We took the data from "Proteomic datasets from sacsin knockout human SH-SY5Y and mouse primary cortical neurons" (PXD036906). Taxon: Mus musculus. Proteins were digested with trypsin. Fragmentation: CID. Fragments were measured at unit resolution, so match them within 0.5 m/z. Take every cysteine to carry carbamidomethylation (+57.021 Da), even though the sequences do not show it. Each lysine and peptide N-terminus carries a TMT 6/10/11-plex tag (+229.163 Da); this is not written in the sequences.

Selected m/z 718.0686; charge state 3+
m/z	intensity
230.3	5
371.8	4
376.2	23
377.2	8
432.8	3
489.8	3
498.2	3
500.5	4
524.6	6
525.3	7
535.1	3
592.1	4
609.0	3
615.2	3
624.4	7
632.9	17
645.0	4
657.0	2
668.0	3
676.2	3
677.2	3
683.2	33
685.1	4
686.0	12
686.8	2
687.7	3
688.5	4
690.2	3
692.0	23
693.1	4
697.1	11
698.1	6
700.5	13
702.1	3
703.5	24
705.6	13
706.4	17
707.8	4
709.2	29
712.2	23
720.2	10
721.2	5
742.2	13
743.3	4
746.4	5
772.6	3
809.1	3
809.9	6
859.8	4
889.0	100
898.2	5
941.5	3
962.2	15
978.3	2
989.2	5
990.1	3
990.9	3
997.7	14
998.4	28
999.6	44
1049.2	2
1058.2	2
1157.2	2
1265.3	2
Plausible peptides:
1) FGTGQPAPTAPRPPGDK: very high, 99%
Modifications: only the fixed ones
Monoisotopic mass: 2151.1842 Da
Matched intensity: 19%
From protein: TAF6-like RNA polymerase II p300/CBP-associated factor-associated factor 65 kDa subunit 6L (Taf6l, Q8R2K4)
Organism: Mus musculus
Ion assignments:
376.2 → y1
742.2 → y5
632.9 → y10²⁺
859.8 → y15²⁺
535.1 → b3
592.1 → b4
720.2 → b5
706.4 → b12²⁺
712.2 → precursor-H2O³⁺
721.2 → b5 iso1
743.3 → y5 iso1